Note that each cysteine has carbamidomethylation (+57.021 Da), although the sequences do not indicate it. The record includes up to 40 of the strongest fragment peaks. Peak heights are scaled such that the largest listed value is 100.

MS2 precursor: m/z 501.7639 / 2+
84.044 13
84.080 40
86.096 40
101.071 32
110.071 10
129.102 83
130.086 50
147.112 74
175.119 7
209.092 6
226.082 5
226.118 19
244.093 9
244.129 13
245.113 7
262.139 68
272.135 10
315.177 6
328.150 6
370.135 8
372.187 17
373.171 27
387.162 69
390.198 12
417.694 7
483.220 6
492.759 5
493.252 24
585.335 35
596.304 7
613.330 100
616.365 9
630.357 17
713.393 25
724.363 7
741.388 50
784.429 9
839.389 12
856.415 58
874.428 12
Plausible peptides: {"RDDLLQDK": "near certain, 99%"}
Explained intensity: 90%; Bond coverage: 5 of 7; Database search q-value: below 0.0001; Measured neutral mass: 1001.513 Da; Stretches of unproven order: R1-D2
Matched peaks: imm. Q-NH3 at 84.044, imm. K-NH3 at 84.080, imm. L/I at 86.096, imm. Q at 101.071, y1-H2O at 129.102, y1-NH3 at 130.086, y1 at 147.112, internal QD at 244.093, y2-H2O at 244.129, y2-NH3 at 245.113, y2 at 262.139, b2 at 272.135, b3-NH3 at 370.135, y3-H2O at 372.187, y3-NH3 at 373.171, b3 at 387.162, y3 at 390.198, b4-NH3 at 483.220, p-H2O^2 at 492.759, p-NH3^2 at 493.252, a5 at 585.335, b5-NH3 at 596.304, b5 at 613.330, y5 at 616.365, a6 at 713.393, b6-NH3 at 724.363, b6 at 741.388, b7-NH3 at 839.389, b7 at 856.415

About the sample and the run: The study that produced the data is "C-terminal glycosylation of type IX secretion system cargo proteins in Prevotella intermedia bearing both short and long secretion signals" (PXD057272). The analysed material came from Prevotella intermedia ATCC 25611 = DSM 20706. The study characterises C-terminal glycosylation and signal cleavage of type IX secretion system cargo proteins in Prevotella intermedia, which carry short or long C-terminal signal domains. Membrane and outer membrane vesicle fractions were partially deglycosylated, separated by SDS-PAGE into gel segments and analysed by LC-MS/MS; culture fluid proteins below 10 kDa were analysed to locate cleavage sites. Experimental condition: strain: ATCC 25611; medium: brain-heart infusion and tryptic soy broth with hemin, vitamin K and cysteine; time: 24 h growth. Cleaved with trypsin. Data were collected on Orbitrap Fusion Lumos.